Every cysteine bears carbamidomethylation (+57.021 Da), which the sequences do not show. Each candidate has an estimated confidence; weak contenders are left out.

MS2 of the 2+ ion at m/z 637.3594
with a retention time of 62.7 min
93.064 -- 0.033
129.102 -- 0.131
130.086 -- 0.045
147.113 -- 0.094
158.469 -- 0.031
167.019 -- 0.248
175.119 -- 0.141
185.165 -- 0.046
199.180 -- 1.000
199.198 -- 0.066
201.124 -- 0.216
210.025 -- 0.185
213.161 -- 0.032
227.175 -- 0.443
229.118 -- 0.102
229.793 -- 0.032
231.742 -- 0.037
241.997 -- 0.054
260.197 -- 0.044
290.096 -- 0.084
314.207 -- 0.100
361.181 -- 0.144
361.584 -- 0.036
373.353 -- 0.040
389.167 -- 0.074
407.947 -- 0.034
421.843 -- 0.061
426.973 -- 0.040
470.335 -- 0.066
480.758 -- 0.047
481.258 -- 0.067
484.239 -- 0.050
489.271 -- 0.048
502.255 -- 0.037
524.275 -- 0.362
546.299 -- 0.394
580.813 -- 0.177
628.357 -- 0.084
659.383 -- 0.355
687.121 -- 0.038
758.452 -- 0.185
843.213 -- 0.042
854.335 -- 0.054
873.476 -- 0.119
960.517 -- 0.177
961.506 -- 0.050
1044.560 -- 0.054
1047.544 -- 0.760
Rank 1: LLSSDVLGKGER, probability 0.99
Chemical formula: C54H96N16O19 | Calculated monoisotopic mass: 1272.7038 Da | Precursor error: +0.4 ppm | Cleavages seen: 9 of 11 | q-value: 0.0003 | Protein match: Small ribosomal subunit protein uS15c (CHLRE_17g731250v5, A0A2K3CQY8) | Protein positions: 115-126 | Order not shown by the fragments: G8-K9, G10-E11
Interpreted peaks: y1 = 175.119; internal VL-CO = 185.165; a2 = 199.180; internal LS = 201.124; internal VL = 213.161; b2 = 227.175; internal SSD = 290.096; b3 = 314.207; y3 = 361.181; internal SSDV = 389.167; y9²⁺ = 480.758; y10²⁺ = 524.275; y5 = 546.299; y11²⁺ = 580.813; precursor-H2O²⁺ = 628.357; y6 = 659.383; y7 = 758.452; y8 = 873.476; y9 = 960.517; y10 = 1047.544

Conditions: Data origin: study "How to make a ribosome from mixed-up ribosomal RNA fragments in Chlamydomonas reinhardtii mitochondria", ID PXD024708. organism=Chlamydomonas reinhardtii. The peptides result from digestion with trypsin. Tandem mass spectra were obtained on Q Exactive.